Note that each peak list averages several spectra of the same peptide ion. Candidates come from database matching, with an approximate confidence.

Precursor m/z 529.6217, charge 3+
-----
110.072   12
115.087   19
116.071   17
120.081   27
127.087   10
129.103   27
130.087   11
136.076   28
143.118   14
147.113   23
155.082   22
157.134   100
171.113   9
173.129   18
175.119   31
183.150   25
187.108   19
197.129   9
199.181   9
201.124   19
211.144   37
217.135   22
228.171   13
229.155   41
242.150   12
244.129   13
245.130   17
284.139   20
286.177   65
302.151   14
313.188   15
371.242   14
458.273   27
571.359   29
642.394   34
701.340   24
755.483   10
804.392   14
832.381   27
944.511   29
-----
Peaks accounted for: 175.119 -> y1, 371.242 -> y3, 458.273 -> y4, 571.359 -> y5, 286.177 -> y5^2, 642.394 -> y6, 755.483 -> y7, 701.340 -> b6, 832.381 -> b7, 313.188 -> y6-NH3^2, 127.087 -> b2-NH3^2, 804.392 -> a7
Best candidate: LRNEGMMLALSPVR - 99%
Calculated monoisotopic mass: 1585.8433 Da
Residues whose order the peaks leave open: L1-M6, P12-V13

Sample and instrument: This sample is of Escherichia coli origin. Peptide fragmentation: HCD.